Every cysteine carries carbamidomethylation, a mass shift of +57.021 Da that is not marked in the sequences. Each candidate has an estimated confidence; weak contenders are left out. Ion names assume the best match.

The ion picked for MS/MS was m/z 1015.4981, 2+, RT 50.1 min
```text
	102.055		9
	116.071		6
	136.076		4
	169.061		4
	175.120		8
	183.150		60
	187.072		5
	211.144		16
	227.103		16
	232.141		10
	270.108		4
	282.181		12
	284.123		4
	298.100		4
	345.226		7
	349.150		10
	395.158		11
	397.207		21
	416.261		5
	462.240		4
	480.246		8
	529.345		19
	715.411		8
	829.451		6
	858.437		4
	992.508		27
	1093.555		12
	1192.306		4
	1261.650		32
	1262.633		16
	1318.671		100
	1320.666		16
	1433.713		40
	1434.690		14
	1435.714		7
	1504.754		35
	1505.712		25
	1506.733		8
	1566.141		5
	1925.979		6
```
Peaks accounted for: a1+ at 102.055, Y immonium at 136.076, b2-H2O+ at 169.061, y1+ at 175.120, internal-PI-CO at 183.150, b2+ at 187.072, internal-PI at 211.144, internal-EP at 227.103, y2+ at 232.141, internal-DGP at 270.108, internal-PIA at 282.181, internal-GEP at 284.123, b3-H2O+ at 298.100, y3+ at 345.226, b4-H2O+ at 395.158, internal-GEPI at 397.207, y4+ at 416.261, y5+ at 529.345, y7+ at 715.411, y8+ at 829.451, y9+ at 992.508, y10+ at 1093.555, y12+ at 1261.650, y13+ at 1318.671, y14+ at 1433.713, y15+ at 1504.754
Rank 1: EGEPIADGPATYNGELALGR
Est. probability: 99%
Mods: none
Precursor error: +3.2 ppm
Explained intensity: 78%
Bonds covered: 14 of 19
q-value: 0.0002
Source protein: DNA-directed RNA polymerase subunit beta (rpoB, S6A7Z5)
Order not fixed by the main ion series: E1-G2, E3-I5, P9-A10, G14-E15

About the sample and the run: Sample details: organism: Treponema pedis; material: cell pellet. Cleaved with trypsin. Acquisition was done on Q Exactive.